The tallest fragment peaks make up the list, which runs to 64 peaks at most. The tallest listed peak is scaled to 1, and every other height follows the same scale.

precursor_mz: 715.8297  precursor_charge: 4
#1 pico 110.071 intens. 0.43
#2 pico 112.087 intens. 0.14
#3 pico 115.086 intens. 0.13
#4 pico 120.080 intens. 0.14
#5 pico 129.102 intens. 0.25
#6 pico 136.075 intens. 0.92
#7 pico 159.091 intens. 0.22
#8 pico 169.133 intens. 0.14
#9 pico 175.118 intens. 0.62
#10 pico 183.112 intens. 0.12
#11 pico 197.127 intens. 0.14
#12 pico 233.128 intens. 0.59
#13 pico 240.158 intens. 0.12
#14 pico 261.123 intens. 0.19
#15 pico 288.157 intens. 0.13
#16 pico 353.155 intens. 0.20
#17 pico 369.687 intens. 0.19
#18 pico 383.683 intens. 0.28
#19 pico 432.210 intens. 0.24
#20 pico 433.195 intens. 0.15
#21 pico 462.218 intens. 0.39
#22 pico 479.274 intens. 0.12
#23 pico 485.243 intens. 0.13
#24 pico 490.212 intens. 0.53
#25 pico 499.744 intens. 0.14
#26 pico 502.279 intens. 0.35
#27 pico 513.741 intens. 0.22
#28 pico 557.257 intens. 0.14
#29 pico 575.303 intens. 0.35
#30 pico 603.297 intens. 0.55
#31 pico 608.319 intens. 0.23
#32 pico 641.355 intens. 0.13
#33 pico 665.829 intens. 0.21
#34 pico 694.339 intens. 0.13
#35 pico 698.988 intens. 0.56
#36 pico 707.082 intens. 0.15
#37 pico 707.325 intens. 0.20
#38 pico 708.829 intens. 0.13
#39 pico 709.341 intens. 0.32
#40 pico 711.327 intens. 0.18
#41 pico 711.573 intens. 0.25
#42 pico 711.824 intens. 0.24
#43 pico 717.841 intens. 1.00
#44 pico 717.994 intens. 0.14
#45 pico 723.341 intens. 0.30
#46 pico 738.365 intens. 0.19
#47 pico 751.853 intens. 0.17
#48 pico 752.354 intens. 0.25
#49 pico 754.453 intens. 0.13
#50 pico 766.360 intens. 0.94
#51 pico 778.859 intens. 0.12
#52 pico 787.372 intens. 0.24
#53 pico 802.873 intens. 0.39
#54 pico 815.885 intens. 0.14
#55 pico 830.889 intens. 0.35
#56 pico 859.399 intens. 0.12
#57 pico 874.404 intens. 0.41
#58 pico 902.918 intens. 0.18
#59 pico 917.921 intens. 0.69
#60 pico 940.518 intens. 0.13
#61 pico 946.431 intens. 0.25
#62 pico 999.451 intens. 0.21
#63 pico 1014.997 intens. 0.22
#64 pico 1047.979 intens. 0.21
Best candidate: (cam)-ASHHIYPYSSSQDDEEWLRPVMR
How sure: leaning, 65%
Next best: ASH(cam)HIYPYSSSQDDEEWLRPVMR (doubtful, 5%)
Peak labels for the leading candidate:
m/z 110.071: immonium H
m/z 112.087: immonium R-17
m/z 136.075: immonium Y
m/z 159.091: immonium W
m/z 169.133: internal-PV-28
m/z 175.118: y1
m/z 197.127: internal-PV
m/z 233.128: internal-YP-28
m/z 261.123: internal-YP
m/z 353.155: b3
m/z 383.683: b6^2+
m/z 432.210: b7^2+
m/z 462.218: a4
m/z 479.274: y7^2+
m/z 490.212: b4
m/z 502.279: y4
m/z 513.741: b8^2+
m/z 557.257: b9^2+
m/z 575.303: a5
m/z 603.297: b5
m/z 608.319: y9^2+
m/z 641.355: y5-17
m/z 665.829: y10^2+
m/z 698.988: y17^3+
m/z 711.327: parent-18^4+
m/z 711.573: parent-17^4+
m/z 711.824: parent-17^4+ M+1
m/z 723.341: y11^2+
m/z 738.365: a6
m/z 766.360: b6
m/z 778.859: y12-17^2+
m/z 787.372: y12^2+
m/z 830.889: y13^2+
m/z 874.404: y14^2+
m/z 917.921: y15^2+
m/z 940.518: y7-17
m/z 999.451: y16^2+
m/z 1047.979: y17^2+

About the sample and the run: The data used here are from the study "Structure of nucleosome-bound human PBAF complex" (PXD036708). The sample was obtained from Homo sapiens. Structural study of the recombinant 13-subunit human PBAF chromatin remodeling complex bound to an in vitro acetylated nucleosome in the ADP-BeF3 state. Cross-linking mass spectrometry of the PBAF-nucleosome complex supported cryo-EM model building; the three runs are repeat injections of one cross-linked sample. Digestion protease: trypsin. The instrument in this experiment was Q Exactive; ions were fragmented by HCD.